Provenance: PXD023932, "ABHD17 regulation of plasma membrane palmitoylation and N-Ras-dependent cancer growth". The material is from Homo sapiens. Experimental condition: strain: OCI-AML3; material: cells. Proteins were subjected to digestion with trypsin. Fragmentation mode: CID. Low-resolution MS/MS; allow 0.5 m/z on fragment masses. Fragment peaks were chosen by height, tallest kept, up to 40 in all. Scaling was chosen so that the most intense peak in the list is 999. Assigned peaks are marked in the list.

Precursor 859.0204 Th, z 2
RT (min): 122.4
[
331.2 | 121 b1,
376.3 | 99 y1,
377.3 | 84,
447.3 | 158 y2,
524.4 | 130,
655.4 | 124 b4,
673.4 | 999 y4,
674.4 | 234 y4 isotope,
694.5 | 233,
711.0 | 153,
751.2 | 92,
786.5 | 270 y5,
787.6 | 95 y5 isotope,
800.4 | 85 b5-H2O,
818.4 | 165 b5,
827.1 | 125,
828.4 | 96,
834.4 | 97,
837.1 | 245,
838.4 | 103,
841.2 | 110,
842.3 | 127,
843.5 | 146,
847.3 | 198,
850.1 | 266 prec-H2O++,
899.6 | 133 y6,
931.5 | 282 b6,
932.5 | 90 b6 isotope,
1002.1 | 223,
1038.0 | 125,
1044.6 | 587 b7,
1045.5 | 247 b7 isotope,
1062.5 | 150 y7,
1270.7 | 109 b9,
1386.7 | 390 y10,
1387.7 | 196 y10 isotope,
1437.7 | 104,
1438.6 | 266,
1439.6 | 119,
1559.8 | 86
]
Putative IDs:
1. [TMT6plex]-TPVQYLLPEAK[TMT6plex], 0.99
Mods: a TMT 6/10/11-plex tag on the N-terminus and a TMT 6/10/11-plex tag on K11
Molecular formula: C75[13C]8H135N15[15N]2O21
Theoretical neutral mass: 1716.0228 Da
Mass error: +2.0 ppm
Intensity explained: 63%
Bonds covered: 7 of 10